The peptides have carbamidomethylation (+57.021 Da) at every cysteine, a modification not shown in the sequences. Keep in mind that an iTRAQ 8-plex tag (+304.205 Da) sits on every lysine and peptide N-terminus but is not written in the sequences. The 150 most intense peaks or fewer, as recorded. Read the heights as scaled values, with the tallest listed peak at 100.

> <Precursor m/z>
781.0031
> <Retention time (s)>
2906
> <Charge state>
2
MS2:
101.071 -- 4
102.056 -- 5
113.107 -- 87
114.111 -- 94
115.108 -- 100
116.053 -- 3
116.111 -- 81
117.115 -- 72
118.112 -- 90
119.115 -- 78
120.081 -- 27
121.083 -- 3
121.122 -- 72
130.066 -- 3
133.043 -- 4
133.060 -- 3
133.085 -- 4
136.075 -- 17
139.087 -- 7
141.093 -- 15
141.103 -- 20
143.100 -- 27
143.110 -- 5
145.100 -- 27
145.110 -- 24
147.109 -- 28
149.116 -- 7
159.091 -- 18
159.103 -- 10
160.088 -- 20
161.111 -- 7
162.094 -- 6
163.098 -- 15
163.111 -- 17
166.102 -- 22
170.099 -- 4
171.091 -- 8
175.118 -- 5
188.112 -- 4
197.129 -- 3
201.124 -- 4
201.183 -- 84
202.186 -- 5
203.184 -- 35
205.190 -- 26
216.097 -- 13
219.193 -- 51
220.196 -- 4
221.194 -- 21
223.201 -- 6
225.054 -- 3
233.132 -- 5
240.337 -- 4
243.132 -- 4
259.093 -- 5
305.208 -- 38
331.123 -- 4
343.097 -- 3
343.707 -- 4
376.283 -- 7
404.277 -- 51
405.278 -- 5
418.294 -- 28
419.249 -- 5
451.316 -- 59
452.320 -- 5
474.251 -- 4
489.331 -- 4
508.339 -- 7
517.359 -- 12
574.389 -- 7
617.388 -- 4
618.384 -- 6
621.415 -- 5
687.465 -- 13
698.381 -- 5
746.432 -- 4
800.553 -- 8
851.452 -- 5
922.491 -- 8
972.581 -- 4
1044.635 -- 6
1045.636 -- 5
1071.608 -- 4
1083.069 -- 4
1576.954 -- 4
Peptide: VLGLLFYK, 98%
Molecular formula: C63[13C]14H125N15[15N]2O16 | Calculated monoisotopic mass: 1559.9901 Da | Mass error: +1.0 ppm | Intensity explained: 55% | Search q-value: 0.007 | Residues whose order the peaks leave open: F6-Y7
Labelled peaks: 115.108 (tag reporter), 114.111 (tag reporter), 118.112 (tag reporter), 113.107 (tag reporter), 116.111 (tag reporter), 119.115 (tag reporter), 117.115 (tag reporter), 121.122 (tag reporter), 451.316 (y1), 404.277 (b1), 305.208 (intact tag), 136.075 (immonium Y), 687.465 (b4), 517.359 (b2), 800.553 (b5), 376.283 (a1), 574.389 (b3), 1044.635 (y6), 452.320 (y1 isotope), 405.278 (b1 isotope), 1045.636 (y6 isotope)

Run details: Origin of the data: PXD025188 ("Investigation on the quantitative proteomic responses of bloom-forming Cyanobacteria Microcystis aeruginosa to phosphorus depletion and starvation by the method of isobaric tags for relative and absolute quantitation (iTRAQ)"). Sample origin: Microcystis aeruginosa. Sample details: strain: FACHB-905; material: cells; medium: BG-11 with varied phosphorus; time: 7 days; mixed conditions: phosphorus 5.4 mg/L (2 replicates), 0.054 mg/L (3 replicates), 0 mg/L (3 replicates); fraction: SCX fraction 5. The proteins underwent trypsin digestion. Spectra from Q Exactive HF, fragmentation method HCD.